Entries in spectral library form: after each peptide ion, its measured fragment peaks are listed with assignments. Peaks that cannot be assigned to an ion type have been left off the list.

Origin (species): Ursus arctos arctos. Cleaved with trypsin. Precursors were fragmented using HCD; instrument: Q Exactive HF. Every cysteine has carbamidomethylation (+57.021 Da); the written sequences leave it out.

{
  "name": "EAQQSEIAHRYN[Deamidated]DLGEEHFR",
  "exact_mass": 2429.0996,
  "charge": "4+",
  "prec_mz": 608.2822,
  "peak_mz": [173.092, 175.119, 183.076, 189.087, 199.071, 200.103, 217.081, 230.127, 285.643, 311.135, 322.187, 328.162, 330.165, 387.683, 444.221, 459.247, 525.240, 548.921, 572.258, 586.616, 588.290, 658.642, 717.324, 718.830, 774.354, 787.363, 813.874, 822.879, 879.421, 887.437, 943.937, 944.445, 987.459, 1002.463, 1117.490, 1280.547],
  "rel_int": [34, 24, 45, 12, 10, 23, 26, 11, 13, 59, 28, 14, 10, 13, 18, 37, 13, 23, 14, 19, 37, 31, 13, 20, 56, 47, 10, 76, 43, 44, 9, 11, 23, 100, 13, 10],
  "ion": ["a2", "y1", "b2-H2O", "int SE-CO", "int SE-H2O", "int AQ", "int SE", "y3++", "y4-H2O++", "b3-H2O", "y2", "int AQQ", "int SEI", "y6++", "y7++", "y3", "y12+++", "y13+++", "int HRYN[Deamidated]", "y14+++", "y4", "y16+++", "y5", "y11++", "y6", "y12++", "y13-H2O++", "y13++", "y14++", "y7", "y15++", "y15++ isotope", "y16++", "y8", "y9", "y10"]
}
Estimated probability: 0.99

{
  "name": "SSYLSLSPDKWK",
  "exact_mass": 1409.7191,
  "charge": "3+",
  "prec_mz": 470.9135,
  "peak_mz": [129.102, 130.086, 136.076, 147.076, 147.113, 159.092, 173.129, 175.071, 201.123, 213.087, 223.107, 244.130, 249.160, 251.103, 270.146, 277.155, 288.155, 300.119, 320.124, 333.192, 337.186, 338.134, 341.182, 346.177, 364.186, 380.703, 428.211, 433.209, 461.285, 480.761, 527.262, 528.303, 537.302, 576.315, 655.356, 673.367, 742.390, 760.399, 873.483, 960.516],
  "rel_int": [33, 9, 100, 35, 12, 3, 27, 16, 19, 4, 19, 3, 33, 7, 3, 9, 5, 3, 11, 11, 11, 3, 17, 6, 7, 8, 8, 3, 11, 9, 12, 3, 7, 7, 3, 38, 3, 34, 11, 28],
  "ion": ["y1-H2O", "y1-NH3", "immonium Y", "a2", "y1", "immonium W", "int LS-CO", "b2", "int LS", "int PD", "int SY-CO", "int DK", "int YL-CO", "int SY", "int SLS-H2O", "int YL", "int SLS", "int SPD", "b3-H2O", "y2", "y5++", "b3", "int PDK", "int SYL-H2O", "int SYL", "y6++", "int SPDK", "b4-H2O", "y3", "y8++", "int PDKW", "y9-H2O++", "y9++", "y4", "y5-H2O", "y5", "y6-H2O", "y6", "y7", "y8"]
}
Estimated probability: 0.99